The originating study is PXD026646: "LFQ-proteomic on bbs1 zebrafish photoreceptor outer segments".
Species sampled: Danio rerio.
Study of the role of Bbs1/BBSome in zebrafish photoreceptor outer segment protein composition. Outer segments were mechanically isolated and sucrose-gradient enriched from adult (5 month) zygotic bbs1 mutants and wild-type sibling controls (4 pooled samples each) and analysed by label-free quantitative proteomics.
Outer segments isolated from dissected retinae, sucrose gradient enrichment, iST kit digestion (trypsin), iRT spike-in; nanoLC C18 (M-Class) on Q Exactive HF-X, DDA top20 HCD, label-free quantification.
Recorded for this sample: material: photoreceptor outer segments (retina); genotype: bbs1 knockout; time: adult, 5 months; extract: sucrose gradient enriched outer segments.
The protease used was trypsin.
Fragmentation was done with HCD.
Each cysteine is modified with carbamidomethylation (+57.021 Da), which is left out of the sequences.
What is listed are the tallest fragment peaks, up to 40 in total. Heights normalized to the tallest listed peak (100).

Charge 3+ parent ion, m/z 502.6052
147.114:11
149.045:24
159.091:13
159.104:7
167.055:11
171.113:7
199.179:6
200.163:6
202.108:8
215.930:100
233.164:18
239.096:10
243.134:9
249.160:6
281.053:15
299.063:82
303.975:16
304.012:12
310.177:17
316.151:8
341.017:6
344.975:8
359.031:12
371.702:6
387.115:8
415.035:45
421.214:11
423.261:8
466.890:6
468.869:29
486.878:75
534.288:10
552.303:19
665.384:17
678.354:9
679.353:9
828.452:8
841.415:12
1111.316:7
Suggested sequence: LLHGEQYLELYK, probability 99%
Molecular formula: C71H108N16O20
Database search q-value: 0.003
Protein: Peroxisomal multifunctional enzyme type 2 (hsd17b4, Q8AYH1)
Residues: 397-408
Precursor neutral mass: 1504.794 Da
Order not fixed by the main ion series: L1-Q6
Annotated peaks: y1 = 147.114, a2 = 199.179, y2 = 310.177, b7(2+) = 421.214, y3 = 423.261, y4-18 = 534.288, y4 = 552.303, y5 = 665.384, b6 = 678.354, y6 = 828.452, b7 = 841.415